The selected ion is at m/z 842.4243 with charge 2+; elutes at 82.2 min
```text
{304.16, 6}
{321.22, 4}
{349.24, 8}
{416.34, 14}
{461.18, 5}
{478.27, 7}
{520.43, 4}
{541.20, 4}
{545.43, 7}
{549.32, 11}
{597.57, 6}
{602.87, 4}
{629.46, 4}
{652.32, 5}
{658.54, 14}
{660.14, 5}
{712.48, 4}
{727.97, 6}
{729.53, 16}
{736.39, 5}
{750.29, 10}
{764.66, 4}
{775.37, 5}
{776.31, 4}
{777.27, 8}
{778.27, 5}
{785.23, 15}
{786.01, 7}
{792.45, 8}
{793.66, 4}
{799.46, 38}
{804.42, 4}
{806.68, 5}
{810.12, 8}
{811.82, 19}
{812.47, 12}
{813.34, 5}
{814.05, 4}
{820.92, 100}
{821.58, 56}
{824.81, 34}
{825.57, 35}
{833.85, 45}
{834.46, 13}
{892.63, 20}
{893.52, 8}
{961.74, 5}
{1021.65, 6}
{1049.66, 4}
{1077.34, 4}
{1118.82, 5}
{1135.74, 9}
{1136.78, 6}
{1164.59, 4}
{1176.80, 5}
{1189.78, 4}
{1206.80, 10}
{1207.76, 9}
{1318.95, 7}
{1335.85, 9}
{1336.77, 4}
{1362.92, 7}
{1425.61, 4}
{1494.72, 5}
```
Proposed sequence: (carb)-AAYEANEYAIERIK
Confidence in the match: 0.80
Precursor neutral mass: 1682.834 Da
Identified fragments:
```text
{304.16, 6} "none"
{321.22, 4} "a3+"
{349.24, 8} "b3+"
{416.34, 14} "y3+"
{461.18, 5} "none"
{478.27, 7} "b4+"
{520.43, 4} "none"
{541.20, 4} "none"
{545.43, 7} "y4+"
{549.32, 11} "b5+"
{597.57, 6} "none"
{602.87, 4} "none"
{629.46, 4} "none"
{652.32, 5} "none"
{658.54, 14} "y5+"
{660.14, 5} "none"
{712.48, 4} "y6-NH3+"
{727.97, 6} "none"
{729.53, 16} "y6+"
{736.39, 5} "none"
{750.29, 10} "y12++"
{764.66, 4} "none"
{775.37, 5} "b7-NH3+"
{776.31, 4} "none"
{777.27, 8} "none"
{778.27, 5} "none"
{785.23, 15} "none"
{786.01, 7} "none"
{792.45, 8} "b7+"
{793.66, 4} "none"
{799.46, 38} "none"
{804.42, 4} "none"
{806.68, 5} "none"
{810.12, 8} "none"
{811.82, 19} "none"
{812.47, 12} "none"
{813.34, 5} "none"
{814.05, 4} "none"
{820.92, 100} "none"
{821.58, 56} "none"
{824.81, 34} "none"
{825.57, 35} "none"
{833.85, 45} "precursor-H2O++"
{834.46, 13} "none"
{892.63, 20} "y7+"
{893.52, 8} "y7+ iso1"
{961.74, 5} "none"
{1021.65, 6} "y8+"
{1049.66, 4} "none"
{1077.34, 4} "none"
{1118.82, 5} "none"
{1135.74, 9} "y9+"
{1136.78, 6} "y9+ iso1"
{1164.59, 4} "none"
{1176.80, 5} "none"
{1189.78, 4} "y10-NH3+"
{1206.80, 10} "y10+"
{1207.76, 9} "y10+ iso1"
{1318.95, 7} "none"
{1335.85, 9} "y11+"
{1336.77, 4} "y11+ iso1"
{1362.92, 7} "none"
{1425.61, 4} "none"
{1494.72, 5} "none"
```

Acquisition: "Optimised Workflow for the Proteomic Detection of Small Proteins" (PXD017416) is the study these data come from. Origin (species): Bacillus subtilis subsp. subtilis str. 168. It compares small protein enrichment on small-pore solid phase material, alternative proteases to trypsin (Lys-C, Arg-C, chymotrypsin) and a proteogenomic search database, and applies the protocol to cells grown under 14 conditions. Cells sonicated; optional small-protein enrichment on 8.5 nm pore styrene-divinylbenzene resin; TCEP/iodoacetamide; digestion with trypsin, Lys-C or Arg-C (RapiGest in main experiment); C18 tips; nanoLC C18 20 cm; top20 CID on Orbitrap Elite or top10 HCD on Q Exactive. Sample details: strain: 168 trp+; material: cells; extract: Lys-C digest; method: LTQ Orbitrap Elite, CID. Proteins were subjected to digestion with trypsin. The technique used to fragment the peptides was CID. Fragment tolerance: 0.5 m/z.